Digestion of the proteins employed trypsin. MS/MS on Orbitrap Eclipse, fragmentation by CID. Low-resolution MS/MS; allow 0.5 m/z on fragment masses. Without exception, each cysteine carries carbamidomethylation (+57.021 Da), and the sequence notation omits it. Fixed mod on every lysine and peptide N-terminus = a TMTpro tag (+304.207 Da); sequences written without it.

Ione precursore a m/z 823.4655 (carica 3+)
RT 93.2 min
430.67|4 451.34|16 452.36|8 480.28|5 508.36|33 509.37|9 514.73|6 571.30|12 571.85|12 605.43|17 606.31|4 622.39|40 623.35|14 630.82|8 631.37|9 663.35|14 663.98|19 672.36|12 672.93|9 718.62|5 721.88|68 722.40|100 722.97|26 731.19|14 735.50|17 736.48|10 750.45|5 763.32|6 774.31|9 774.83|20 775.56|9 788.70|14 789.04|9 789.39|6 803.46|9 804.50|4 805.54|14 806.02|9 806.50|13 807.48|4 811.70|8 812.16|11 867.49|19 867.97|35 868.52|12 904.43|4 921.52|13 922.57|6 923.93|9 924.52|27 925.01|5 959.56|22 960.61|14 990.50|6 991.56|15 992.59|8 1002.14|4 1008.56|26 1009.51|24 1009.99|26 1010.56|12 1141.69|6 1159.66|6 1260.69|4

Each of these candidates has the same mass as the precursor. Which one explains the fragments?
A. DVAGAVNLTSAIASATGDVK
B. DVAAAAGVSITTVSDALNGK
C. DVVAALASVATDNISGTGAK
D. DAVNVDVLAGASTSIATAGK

Choice B, DVAAAAGVSITTVSDALNGK. Matches (b and y ions) = 3 for A, 13 for B, 2 for C and 5 for D.

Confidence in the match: 99%
Fragment annotation:
- y1, 451.34
- y2, 508.36
- y3, 622.39
- y4, 735.50
- y5, 806.50
- y6, 921.52
- y7, 1008.56
- b6, 803.46
- b8, 959.56
- b10, 1159.66
- b11, 1260.69
- b11++, 630.82
- b13++, 731.19
- b16++, 867.97
- b17++, 923.93
- y7-H2O, 990.50
- y7-NH3, 991.56
- b10-H2O, 1141.69
- b10-H2O++, 571.30
- b12-H2O++, 672.36
- b13-H2O++, 722.40
- y2 iso1, 509.37
- y3 iso1, 623.35
- y4 iso1, 736.48
- b6 iso1, 804.50
- y5 iso1, 807.48
- y6 iso1, 922.57
- b8 iso1, 960.61
- y7-NH3 iso1, 992.59